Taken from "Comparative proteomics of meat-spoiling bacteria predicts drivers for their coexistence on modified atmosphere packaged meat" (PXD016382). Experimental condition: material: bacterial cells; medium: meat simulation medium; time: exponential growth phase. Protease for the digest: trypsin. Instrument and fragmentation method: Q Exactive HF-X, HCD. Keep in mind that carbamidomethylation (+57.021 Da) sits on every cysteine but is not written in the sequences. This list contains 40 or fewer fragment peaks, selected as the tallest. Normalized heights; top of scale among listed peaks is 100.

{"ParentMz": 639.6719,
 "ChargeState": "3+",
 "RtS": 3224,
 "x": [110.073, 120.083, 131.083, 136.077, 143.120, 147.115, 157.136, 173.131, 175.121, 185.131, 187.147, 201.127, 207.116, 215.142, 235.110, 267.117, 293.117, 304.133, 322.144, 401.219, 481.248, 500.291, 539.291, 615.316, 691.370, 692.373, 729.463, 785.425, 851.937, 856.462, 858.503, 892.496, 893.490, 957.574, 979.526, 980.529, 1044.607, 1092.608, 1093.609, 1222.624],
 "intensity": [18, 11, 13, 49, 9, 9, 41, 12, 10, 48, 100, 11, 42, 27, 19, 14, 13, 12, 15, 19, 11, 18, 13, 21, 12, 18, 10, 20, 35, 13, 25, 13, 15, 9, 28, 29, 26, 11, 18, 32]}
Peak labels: y(1) +R (175.121), y(10) (1222.624), y(14)++ (851.937), b(2) +TI (215.142), a(2) (187.147), immonium H (110.073), immonium F (120.083)
Candidates: {"TILTEHPEAEVFVFER": "low, 60%"}
Neutral mass: 1915.994 Da